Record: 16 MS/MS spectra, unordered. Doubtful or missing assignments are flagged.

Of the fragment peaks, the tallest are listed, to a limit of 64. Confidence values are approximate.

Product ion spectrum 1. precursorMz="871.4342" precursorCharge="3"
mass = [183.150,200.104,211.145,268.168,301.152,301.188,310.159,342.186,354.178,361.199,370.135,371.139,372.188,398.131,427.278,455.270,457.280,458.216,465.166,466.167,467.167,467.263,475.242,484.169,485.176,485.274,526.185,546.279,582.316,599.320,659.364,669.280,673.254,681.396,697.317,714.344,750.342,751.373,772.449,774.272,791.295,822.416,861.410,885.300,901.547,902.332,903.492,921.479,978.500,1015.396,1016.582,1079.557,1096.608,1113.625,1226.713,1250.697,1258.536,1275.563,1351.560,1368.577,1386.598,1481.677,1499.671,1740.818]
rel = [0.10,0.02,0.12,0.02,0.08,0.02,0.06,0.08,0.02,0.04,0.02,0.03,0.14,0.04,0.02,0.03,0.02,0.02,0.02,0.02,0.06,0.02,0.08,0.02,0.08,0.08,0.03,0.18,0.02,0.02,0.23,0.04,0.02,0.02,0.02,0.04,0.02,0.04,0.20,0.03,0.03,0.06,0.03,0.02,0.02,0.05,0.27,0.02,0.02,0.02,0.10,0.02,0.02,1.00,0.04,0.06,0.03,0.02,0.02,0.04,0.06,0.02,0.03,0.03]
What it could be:
1. TAQAINDFNN(-17.03)GEQLPLMILANWR, 25%
2. TAQAINDFN(-17.03)NGEQLPLMILANWR, 25%
3. TAQAINDFNNGEQ(-17.03)LPLMILANWR, 25%
Fragment matches under the best match: int. LP-28 = 183.15, int. AQ = 200.10, int. LP = 211.15, b(3) = 301.15, int. PLM = 342.19, b(4)-18 = 354.18, y(2) = 361.20, b(4) = 372.19, int. NN(-17.03)GE = 398.13, int. LPLM = 455.27, a(5) = 457.28, y(3)-17 = 458.22, b(5)-18 = 467.26, y(3) = 475.24, b(5) = 485.27, y(4) = 546.28, b(6) = 599.32, y(5) = 659.36, b(7)-17 = 697.32, b(7) = 714.34, y(6) = 772.45, b(8) = 861.41, y(7) = 903.49, y(8) = 1016.58, y(9)-17 = 1096.61, y(9) = 1113.63, y(10) = 1226.71, b(12) = 1258.54, b(13)-18 = 1368.58, b(13) = 1386.60, b(14)-18 = 1481.68, b(14) = 1499.67

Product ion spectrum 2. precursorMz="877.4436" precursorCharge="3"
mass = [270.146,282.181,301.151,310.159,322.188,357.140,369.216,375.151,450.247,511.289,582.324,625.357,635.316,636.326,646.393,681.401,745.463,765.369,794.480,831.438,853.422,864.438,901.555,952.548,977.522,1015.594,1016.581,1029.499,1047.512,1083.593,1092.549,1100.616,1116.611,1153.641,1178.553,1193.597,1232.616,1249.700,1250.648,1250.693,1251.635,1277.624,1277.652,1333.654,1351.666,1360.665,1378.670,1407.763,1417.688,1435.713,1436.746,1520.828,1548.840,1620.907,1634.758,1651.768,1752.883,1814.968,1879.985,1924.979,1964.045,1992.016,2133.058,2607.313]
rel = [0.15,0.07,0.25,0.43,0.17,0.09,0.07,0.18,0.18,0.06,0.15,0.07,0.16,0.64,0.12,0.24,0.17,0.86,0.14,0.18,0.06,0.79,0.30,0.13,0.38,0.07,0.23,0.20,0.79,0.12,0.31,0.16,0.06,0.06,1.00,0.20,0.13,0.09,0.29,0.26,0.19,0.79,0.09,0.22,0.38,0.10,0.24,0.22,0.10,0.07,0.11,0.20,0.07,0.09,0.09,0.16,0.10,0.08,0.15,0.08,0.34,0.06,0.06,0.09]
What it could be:
1. LQVE(+14.02)HPVSEM(+15.99)VTGTDLVEWQFR, 20%
2. LQVEHPVSE(+14.02)M(+15.99)VTGTDLVEWQFR, 20%
Fragment matches under the best match: y(2) = 322.19, int. TGTD = 375.15, y(3) = 450.25, y(4) = 636.33, y(5) = 765.37, y(6) = 864.44, y(7) = 977.52, y(8) = 1092.55, y(9) = 1193.60, y(10)-18 = 1232.62, y(11)-18 = 1333.65, y(11) = 1351.67

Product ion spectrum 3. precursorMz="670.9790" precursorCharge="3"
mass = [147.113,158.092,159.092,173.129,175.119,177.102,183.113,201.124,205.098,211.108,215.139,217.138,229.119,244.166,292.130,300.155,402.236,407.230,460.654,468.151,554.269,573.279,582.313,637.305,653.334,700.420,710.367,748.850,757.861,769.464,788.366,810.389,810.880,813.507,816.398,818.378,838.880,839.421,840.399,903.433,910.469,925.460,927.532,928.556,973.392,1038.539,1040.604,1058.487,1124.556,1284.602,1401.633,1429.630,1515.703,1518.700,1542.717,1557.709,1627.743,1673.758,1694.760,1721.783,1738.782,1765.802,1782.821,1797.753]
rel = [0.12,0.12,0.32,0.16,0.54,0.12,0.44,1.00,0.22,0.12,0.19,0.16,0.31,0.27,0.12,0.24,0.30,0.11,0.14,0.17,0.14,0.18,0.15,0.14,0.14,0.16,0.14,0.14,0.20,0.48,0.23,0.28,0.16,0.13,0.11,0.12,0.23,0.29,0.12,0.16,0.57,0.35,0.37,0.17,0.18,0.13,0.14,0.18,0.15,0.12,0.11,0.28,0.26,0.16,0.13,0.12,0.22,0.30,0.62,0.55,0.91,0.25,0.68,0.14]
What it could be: unidentified

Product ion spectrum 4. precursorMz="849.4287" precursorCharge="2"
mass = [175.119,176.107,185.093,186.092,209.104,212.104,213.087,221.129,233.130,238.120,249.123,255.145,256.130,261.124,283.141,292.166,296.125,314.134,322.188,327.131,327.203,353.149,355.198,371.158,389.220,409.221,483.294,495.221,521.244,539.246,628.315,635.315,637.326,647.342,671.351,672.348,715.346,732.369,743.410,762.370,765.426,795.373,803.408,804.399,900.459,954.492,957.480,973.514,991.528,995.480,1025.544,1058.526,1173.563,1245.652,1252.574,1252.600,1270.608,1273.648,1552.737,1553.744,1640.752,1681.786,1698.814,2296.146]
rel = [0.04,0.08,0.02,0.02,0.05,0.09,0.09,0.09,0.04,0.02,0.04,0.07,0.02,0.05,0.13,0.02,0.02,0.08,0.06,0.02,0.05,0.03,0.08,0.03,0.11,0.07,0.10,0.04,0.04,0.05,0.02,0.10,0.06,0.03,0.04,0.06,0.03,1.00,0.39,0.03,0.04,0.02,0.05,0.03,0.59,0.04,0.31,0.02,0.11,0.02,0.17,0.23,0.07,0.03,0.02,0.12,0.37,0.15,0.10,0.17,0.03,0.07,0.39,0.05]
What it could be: unknown

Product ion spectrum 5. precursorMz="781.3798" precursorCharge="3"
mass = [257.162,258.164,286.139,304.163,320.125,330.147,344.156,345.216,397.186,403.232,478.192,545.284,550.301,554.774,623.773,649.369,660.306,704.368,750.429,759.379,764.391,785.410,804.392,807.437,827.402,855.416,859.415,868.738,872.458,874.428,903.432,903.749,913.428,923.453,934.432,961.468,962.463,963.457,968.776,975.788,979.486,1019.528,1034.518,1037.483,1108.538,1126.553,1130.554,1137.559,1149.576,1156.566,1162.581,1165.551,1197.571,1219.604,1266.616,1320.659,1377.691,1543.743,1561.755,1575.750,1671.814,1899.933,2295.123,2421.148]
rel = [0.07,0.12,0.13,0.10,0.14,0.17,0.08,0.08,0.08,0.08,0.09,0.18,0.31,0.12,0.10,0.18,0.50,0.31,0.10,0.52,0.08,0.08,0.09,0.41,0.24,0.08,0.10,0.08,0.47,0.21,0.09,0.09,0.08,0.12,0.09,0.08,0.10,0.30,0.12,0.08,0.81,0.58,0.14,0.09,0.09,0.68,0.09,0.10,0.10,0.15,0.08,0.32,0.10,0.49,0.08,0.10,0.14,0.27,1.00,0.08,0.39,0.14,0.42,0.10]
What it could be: no peptide assigned

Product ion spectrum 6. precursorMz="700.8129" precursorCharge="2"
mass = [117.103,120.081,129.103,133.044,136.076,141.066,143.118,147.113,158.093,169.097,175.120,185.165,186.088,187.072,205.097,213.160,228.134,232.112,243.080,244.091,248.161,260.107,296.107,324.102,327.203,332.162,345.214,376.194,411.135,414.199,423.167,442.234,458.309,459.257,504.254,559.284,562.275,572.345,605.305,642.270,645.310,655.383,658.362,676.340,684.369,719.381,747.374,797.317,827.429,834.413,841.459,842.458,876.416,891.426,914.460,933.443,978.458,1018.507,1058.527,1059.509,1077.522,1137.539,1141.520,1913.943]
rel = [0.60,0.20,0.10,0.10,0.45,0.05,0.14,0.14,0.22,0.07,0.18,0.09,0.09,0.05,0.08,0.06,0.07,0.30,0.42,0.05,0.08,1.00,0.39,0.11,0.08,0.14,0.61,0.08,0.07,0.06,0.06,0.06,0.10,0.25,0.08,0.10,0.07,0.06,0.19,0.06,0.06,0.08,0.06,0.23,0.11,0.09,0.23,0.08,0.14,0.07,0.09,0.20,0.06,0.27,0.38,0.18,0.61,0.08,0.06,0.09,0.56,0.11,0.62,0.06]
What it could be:
1. VC(+57.02)YSGDM(+15.99)LNPTK, 99%
Share of listed intensity explained: 58%; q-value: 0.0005
Fragment matches: y(1)-18 = 129.10, imm C(cam) = 133.04, imm Y = 136.08, y(1) = 147.11, int. LN = 228.13, a(2) = 232.11, y(2) = 248.16, b(2) = 260.11, int. C(+57.02)Y-28 = 296.11, int. C(+57.02)Y = 324.10, y(3)-18 = 327.20, y(3) = 345.21, int. C(+57.02)YS = 411.14, b(3) = 423.17, y(4)-17 = 442.23, y(4) = 459.26, y(5) = 572.35, y(11)-18^2 = 642.27, y(6)-64 = 655.38, y(6) = 719.38, y(8)-64 = 827.43, y(8) = 891.43, y(9)-64 = 914.46, y(9) = 978.46, y(10)-64 = 1077.52, y(10) = 1141.52

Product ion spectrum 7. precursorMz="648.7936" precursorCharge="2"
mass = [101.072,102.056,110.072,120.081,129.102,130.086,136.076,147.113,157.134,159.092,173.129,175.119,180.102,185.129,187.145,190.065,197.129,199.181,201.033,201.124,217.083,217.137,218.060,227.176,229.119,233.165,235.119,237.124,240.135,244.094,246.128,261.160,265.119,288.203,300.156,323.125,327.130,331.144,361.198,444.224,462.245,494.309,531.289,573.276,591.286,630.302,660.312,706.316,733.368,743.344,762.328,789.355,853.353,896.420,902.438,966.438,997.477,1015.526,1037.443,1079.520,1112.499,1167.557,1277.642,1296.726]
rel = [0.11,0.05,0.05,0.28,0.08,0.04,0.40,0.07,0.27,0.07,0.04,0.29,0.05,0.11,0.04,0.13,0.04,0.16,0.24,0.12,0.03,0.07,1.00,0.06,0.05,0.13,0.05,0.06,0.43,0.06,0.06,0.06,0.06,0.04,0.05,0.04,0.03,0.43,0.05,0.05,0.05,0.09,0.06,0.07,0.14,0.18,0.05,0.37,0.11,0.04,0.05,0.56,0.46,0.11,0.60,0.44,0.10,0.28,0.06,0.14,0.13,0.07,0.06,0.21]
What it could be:
1. GC(+57.02)LLM(+15.99)DT(+27.99)TWR, 85%
Share of listed intensity explained: 52%; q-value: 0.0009
Fragment matches: imm W = 159.09, y(1) = 175.12, a(2) = 190.07, b(2) = 218.06, b(3) = 331.14, y(2) = 361.20, b(4) = 444.22, y(3) = 462.25, y(4)-18 = 573.28, y(4) = 591.29, y(5) = 706.32, y(6)-64 = 789.36, y(6) = 853.35, y(7)-64 = 902.44, y(7) = 966.44, y(8)-64 = 1015.53, y(8) = 1079.52

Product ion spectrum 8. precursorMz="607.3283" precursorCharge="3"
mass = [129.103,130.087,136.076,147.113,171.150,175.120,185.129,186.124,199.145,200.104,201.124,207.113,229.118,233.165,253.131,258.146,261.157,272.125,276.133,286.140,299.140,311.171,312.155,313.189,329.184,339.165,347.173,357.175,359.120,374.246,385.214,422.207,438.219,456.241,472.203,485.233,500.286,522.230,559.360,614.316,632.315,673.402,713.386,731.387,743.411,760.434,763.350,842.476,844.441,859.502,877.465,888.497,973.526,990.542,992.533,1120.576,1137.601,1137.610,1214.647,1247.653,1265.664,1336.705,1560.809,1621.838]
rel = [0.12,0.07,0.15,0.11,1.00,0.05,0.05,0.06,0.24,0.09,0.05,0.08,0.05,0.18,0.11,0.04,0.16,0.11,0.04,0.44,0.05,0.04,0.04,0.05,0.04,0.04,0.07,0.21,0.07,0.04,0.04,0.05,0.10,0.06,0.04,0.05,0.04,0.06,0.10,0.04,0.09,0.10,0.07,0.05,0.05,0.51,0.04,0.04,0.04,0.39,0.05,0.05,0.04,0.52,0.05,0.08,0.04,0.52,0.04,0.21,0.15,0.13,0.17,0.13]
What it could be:
1. VVGDLAQFMVSNK(+57.02)LNK, 75%
Fragment matches: y(1)-18 = 129.10, y(1)-17 = 130.09, y(1) = 147.11, a(2) = 171.15, int. LA = 185.13, b(2) = 199.15, int. AQ = 200.10, int. DL-28 = 201.12, int. DL = 229.12, y(2) = 261.16, int. VGD = 272.13, int. QF = 276.13, int. GDL = 286.14, int. LAQ = 313.19, int. AQF = 347.17, int. GDLA = 357.18, int. SNK(+57.02)L = 500.29, y(4) = 559.36, y(5) = 673.40, y(6)-17 = 743.41, y(6) = 760.43, y(7)-17 = 842.48, y(7) = 859.50, y(8) = 990.54, y(9)-17 = 1120.58, y(9) = 1137.61, y(10)-18 = 1247.65, y(10) = 1265.66, y(11) = 1336.71, y(14) = 1621.84

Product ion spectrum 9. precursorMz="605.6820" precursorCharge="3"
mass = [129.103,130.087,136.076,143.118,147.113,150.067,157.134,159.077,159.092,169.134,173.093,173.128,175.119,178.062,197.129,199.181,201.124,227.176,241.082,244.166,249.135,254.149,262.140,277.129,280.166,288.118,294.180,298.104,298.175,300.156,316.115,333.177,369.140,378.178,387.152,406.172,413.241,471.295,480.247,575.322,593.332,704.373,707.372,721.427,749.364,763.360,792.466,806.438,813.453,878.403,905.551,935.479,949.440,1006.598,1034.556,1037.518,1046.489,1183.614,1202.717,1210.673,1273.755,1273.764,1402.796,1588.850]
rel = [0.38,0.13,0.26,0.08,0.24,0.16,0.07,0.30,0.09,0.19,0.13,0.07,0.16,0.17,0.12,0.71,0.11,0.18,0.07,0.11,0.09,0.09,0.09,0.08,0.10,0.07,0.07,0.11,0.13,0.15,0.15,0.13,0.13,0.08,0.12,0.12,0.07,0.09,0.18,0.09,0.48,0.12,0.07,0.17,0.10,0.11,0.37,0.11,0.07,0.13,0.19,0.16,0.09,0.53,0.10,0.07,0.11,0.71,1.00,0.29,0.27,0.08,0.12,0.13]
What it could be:
1. IIE(+57.02)EAPVTIAKPTTFK, 85%
Share of listed intensity explained: 57%; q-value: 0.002
Fragment matches: y(1)-18 = 129.10, y(1)-17 = 130.09, y(1) = 147.11, int. PV-28 = 169.13, int. VT-28 = 173.13, int. PV = 197.13, a(2) = 199.18, int. VT = 201.12, b(2) = 227.18, int. PVT-18 = 280.17, int. E(+57.02)E-28 = 288.12, y(2) = 294.18, int. E(+57.02)E-18 = 298.10, int. PVT = 298.18, int. IE(+57.02) = 300.16, int. E(+57.02)E = 316.12, int. E(+57.02)EA-18 = 369.14, int. E(+57.02)EA = 387.15, b(3) = 413.24, y(5)-18 = 575.32, y(5) = 593.33, y(6) = 721.43, y(7) = 792.47, y(8) = 905.55, y(9) = 1006.60, y(11) = 1202.72, y(12) = 1273.76, y(13) = 1402.80, y(14) = 1588.85

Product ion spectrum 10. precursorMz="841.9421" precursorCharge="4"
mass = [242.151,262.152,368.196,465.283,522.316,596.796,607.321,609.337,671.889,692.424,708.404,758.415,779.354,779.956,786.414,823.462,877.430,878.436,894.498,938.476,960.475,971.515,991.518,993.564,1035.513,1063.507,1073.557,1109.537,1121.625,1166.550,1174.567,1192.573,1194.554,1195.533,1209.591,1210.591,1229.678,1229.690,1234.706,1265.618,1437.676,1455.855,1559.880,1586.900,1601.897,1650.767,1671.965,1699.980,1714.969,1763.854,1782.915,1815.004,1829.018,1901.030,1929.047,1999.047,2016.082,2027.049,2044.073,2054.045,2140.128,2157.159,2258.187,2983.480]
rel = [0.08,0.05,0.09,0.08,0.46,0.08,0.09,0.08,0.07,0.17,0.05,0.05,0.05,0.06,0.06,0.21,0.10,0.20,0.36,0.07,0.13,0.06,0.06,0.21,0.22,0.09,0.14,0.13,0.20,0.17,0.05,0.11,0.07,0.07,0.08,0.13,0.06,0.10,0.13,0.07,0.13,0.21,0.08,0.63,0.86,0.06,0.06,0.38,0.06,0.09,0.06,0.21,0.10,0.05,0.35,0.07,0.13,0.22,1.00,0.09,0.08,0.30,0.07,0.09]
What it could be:
1. LQVEHPTTEMVS(+27.99)GVNLPAAQLQVAMGIPLHR, 85%
Share of listed intensity explained: 38%; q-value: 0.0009
Fragment matches: b(2) = 242.15, int. PAAQ = 368.20, y(4) = 522.32, b(5) = 607.32, y(11)-17^2 = 609.34, y(6) = 692.42, y(7) = 823.46, y(8) = 894.50, y(9) = 993.56, b(9) = 1035.51, y(10) = 1121.63, b(10) = 1166.55, y(11) = 1234.71, b(11) = 1265.62, b(13) = 1437.68, y(15) = 1601.90, b(15) = 1650.77, y(16) = 1714.97, b(16) = 1763.85, y(17) = 1829.02

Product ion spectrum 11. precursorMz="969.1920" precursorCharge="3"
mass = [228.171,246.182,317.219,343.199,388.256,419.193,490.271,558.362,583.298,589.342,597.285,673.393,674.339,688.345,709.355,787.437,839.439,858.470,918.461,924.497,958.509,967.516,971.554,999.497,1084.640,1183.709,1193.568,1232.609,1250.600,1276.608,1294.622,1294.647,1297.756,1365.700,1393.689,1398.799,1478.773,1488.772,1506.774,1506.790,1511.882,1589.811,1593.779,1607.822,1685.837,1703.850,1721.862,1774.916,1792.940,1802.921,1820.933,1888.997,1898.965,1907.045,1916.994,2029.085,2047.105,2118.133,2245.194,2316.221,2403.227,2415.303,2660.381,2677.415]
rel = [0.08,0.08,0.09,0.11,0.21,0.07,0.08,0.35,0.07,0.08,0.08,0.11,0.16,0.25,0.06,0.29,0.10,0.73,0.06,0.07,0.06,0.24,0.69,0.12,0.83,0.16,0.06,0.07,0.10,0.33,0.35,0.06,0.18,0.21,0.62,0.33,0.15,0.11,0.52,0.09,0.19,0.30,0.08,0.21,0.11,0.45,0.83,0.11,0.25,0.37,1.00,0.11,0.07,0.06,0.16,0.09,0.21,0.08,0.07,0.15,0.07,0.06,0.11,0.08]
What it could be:
1. VKDFVASHDGHTVITNVLIANN(+0.98)GIAAVK as its M+1 isotope, 90%
Share of listed intensity explained: 88%
Fragment matches: b(2) = 228.17, y(2) = 246.18, y(3) = 317.22, b(3) = 343.20, y(4) = 388.26, b(4) = 490.27, y(6) = 558.36, b(11)^2 = 597.29, y(7) = 673.39, b(13)-18^2 = 688.35, y(8) = 787.44, y(9) = 858.47, b(18)-18^2 = 958.51, b(18)^2 = 967.52, y(10) = 971.55, b(9) = 999.50, y(11) = 1084.64, y(12) = 1183.71, b(11) = 1193.57, b(12)-18 = 1276.61, b(12) = 1294.62, y(13) = 1297.76, a(13) = 1365.70, b(13) = 1393.69, y(14) = 1398.80, a(14) = 1478.77, b(14)-18 = 1488.77, b(14) = 1506.77, y(15) = 1511.88, b(15)-18 = 1589.81, b(15) = 1607.82, b(16)-18 = 1703.85, b(16) = 1721.86, a(17) = 1792.94, b(17)-18 = 1802.92, b(17) = 1820.93, b(18)-17 = 1916.99, b(19)-18 = 2029.09, b(19) = 2047.11, b(20) = 2118.13, y(22) = 2245.19, y(23) = 2316.22, y(24) = 2415.30, y(26)-17 = 2660.38, y(26) = 2677.42

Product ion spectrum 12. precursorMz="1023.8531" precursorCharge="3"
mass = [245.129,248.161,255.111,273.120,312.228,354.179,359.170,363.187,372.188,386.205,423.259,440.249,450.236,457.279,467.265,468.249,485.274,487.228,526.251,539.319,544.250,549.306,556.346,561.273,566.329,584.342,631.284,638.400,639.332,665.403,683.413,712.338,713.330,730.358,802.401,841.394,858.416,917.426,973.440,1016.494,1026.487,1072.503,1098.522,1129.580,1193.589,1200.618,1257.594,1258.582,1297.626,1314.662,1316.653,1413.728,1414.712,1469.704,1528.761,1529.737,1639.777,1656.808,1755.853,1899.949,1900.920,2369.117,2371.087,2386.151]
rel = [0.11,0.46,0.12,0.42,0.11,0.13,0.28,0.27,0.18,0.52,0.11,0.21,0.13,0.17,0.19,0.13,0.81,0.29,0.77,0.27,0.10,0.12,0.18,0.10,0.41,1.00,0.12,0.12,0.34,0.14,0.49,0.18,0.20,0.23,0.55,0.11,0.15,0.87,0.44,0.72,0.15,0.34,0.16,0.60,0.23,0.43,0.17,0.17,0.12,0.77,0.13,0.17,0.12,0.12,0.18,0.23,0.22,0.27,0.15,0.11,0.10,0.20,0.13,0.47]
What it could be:
1. GSQLVVVPFNQGSVQDVNALVDYIYDTK as its M+1 isotope, 80%
Fragment matches: a(3) = 245.13, y(2) = 248.16, b(3)-18 = 255.11, b(3) = 273.12, int. LVV = 312.23, int. PFN = 359.17, y(3) = 363.19, int. QGSV = 372.19, b(4) = 386.21, a(5) = 457.28, b(5)-18 = 467.27, b(5)-17 = 468.25, b(5) = 485.27, int. PFNQ = 487.23, y(4) = 526.25, int. PFNQG = 544.25, a(6) = 556.35, b(6)-18 = 566.33, b(6) = 584.34, int. PFNQGS = 631.28, y(5) = 639.33, b(7)-18 = 665.40, b(7) = 683.41, y(6) = 802.40, y(7) = 917.43, y(8) = 1016.49, y(9) = 1129.58, y(21)^2 = 1193.59, y(10) = 1200.62, y(11)-17 = 1297.63, y(11) = 1314.66, y(12) = 1413.73, y(13) = 1528.76, y(14)-17 = 1639.78, y(14) = 1656.81, y(17) = 1899.95, y(21)-17 = 2369.12, y(21) = 2386.15

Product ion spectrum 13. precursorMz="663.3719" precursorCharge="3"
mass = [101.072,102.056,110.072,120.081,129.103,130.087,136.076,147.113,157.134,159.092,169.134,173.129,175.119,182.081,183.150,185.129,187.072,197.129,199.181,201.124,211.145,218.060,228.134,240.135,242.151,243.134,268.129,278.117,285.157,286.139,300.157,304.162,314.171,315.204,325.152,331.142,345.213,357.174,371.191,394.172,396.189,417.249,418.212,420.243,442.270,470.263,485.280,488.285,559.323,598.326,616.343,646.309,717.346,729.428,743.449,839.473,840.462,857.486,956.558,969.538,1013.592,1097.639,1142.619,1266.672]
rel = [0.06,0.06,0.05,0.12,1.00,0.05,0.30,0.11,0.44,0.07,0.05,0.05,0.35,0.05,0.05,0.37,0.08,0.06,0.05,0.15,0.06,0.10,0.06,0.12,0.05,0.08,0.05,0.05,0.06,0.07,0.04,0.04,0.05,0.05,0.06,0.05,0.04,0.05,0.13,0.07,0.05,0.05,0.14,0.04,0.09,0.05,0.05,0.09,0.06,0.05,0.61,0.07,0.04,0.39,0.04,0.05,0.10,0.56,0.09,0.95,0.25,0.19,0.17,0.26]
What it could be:
1. DIIYRDLKPENLLLDR as its M+2 isotope, 35%
Fragment matches: imm E = 102.06, imm Y = 136.08, y(1) = 175.12, a(2) = 201.12, y(5)^2 = 315.20, int. ENLL = 470.26, y(8)^2 = 485.28, y(6) = 743.45, b(14)-17^2 = 840.46, y(8) = 969.54, y(9) = 1097.64

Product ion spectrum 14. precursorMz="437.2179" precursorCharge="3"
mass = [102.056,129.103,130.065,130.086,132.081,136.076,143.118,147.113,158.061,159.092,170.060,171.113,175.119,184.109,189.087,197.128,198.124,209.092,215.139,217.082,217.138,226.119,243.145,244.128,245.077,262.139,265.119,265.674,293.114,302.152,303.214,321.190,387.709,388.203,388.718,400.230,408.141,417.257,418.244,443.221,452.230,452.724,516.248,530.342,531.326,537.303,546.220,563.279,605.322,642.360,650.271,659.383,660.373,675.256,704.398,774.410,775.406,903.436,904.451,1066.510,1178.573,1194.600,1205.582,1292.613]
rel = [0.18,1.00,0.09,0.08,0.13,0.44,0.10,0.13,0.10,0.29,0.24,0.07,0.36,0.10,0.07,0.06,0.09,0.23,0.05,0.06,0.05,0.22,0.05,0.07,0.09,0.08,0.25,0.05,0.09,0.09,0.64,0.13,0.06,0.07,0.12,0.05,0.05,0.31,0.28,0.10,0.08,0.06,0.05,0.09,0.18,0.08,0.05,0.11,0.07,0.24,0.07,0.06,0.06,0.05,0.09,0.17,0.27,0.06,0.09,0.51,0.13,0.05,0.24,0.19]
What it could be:
1. NKYEDEIN(+0.98)KR, 90%
Share of listed intensity explained: 36%
Fragment matches: imm E = 102.06, imm Y = 136.08, y(1) = 175.12, b(2)-17 = 226.12, b(2) = 243.15, y(7)^3 = 302.15, y(2) = 303.21, y(6)^2 = 388.20, y(3)-18 = 400.23, int. YED = 408.14, y(3) = 418.24, y(7)^2 = 452.72, y(4) = 531.33, y(5)-18 = 642.36, b(5) = 650.27, y(5) = 660.37, y(6) = 775.41, y(7) = 904.45, y(9)-17 = 1178.57

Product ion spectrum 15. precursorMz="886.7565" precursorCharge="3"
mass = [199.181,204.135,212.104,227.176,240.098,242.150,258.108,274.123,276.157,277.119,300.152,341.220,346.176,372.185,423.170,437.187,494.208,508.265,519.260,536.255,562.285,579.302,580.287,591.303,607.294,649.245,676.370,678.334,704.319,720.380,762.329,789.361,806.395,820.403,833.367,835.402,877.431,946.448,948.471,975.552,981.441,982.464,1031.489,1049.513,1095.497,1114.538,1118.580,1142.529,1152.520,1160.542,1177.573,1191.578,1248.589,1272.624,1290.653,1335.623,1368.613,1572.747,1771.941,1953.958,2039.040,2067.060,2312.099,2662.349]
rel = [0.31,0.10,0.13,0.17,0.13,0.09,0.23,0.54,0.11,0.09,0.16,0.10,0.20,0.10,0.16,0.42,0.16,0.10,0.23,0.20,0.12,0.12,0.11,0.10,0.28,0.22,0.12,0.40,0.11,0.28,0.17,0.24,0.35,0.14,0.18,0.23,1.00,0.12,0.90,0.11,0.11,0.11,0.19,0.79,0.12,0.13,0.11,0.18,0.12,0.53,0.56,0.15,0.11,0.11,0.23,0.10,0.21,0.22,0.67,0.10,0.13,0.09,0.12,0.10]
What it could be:
1. LC(+57.02)YVALDFEQEIQTAAQSS(+27.99)SLEK, 45%
2. LC(+57.02)YVALDFEQEIQTAAQSSS(+27.99)LEK, 45%
Fragment matches under the best match: int. EQ-18 = 240.10, int. IQ = 242.15, int. EQ = 258.11, b(2) = 274.12, y(2) = 276.16, int. FE = 277.12, int. C(+57.02)YV = 423.17, b(3) = 437.19, int. C(+57.02)YVA = 494.21, b(4) = 536.26, a(5) = 579.30, y(11)-18^2 = 580.29, y(5) = 591.30, b(5) = 607.29, y(6) = 678.33, b(6) = 720.38, y(7)-17 = 789.36, y(7) = 806.40, b(7) = 835.40, y(8) = 877.43, y(9) = 948.47, b(8) = 982.46, y(10) = 1049.51, y(11)-17 = 1160.54, y(11) = 1177.57, y(12) = 1290.65, b(11) = 1368.61

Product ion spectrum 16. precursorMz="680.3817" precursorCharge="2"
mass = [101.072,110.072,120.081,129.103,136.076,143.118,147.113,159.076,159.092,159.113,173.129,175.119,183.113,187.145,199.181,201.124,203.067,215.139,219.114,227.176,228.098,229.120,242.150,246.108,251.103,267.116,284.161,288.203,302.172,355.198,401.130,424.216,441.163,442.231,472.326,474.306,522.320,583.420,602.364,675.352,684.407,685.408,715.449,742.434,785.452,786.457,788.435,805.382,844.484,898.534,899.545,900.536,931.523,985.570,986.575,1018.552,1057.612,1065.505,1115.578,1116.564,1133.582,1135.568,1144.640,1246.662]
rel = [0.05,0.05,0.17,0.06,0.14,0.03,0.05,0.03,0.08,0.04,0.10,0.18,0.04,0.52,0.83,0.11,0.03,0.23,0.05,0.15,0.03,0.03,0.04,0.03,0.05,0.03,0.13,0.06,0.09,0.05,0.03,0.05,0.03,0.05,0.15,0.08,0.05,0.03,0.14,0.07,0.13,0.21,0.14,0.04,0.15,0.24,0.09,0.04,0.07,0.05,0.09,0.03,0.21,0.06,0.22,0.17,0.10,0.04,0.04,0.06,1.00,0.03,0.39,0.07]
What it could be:
1. LIN(+0.98)SSEIQSVLR, 99%
Share of listed intensity explained: 44%; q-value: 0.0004
Fragment matches: imm Q = 101.07, y(1) = 175.12, a(2) = 199.18, int. IN(+0.98)-28 = 201.12, int. N(+0.98)S = 203.07, b(2) = 227.18, int. IN(+0.98) = 229.12, int. IQ = 242.15, y(2) = 288.20, y(4) = 474.31, y(5) = 602.36, y(6) = 715.45, y(7) = 844.48, y(8) = 931.52, y(9) = 1018.55, y(10)-18 = 1115.58, y(10)-17 = 1116.56, y(10) = 1133.58, y(11) = 1246.66

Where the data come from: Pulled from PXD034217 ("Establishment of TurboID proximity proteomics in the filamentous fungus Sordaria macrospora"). The specimen is from Sordaria macrospora. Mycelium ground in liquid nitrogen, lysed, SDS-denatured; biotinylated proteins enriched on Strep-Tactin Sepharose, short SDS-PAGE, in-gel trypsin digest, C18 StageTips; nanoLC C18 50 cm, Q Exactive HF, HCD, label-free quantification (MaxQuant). The proteins underwent trypsin digestion. Run on Q Exactive HF. These are deconvoluted peaks, so an ion of higher charge, the precursor included, can appear at its 1+ m/z.